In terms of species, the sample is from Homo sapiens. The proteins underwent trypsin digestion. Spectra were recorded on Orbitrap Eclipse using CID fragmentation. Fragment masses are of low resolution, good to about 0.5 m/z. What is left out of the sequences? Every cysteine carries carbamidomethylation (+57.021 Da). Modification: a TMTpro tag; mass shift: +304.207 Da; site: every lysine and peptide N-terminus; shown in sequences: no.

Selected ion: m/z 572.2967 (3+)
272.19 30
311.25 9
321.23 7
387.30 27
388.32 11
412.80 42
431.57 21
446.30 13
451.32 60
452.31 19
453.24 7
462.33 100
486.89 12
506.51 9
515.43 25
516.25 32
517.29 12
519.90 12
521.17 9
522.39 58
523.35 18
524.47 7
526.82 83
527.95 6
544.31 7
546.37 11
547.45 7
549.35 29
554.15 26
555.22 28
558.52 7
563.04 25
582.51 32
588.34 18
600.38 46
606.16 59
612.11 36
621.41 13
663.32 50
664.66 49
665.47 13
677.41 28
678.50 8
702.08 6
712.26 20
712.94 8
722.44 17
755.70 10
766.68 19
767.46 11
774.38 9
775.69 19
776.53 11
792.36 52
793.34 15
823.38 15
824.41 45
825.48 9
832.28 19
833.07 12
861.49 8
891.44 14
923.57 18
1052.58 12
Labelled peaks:
272.19	y2
387.30	y3
516.25	y4
663.32	y5
792.36	y6
891.44	y7
446.30	y7^2
519.90	y8^2
555.22	y9^2
677.41	b4
824.41	b5
923.57	b6
462.33	b6^2
1052.58	b7
526.82	b7^2
600.38	b8^2
664.66	b9^2
722.44	b10^2
774.38	y6-18
588.34	b3-18
517.29	y4 13C
678.50	b4 13C
793.34	y6 13C
825.48	b5 13C
Putative peptide: PGFAFVEFEDPR (0.99)
Modifications: only the fixed ones; Elemental formula: C75[13C]7H116N16[15N]2O22; Theoretical neutral mass: 1713.8687 Da; Precursor error: -0.3 ppm; Backbone bonds with an ion: 8 of 11; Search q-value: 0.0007; Observed mass: 1713.868 Da; Order not fixed by the main ion series: P1-F3, P11-R12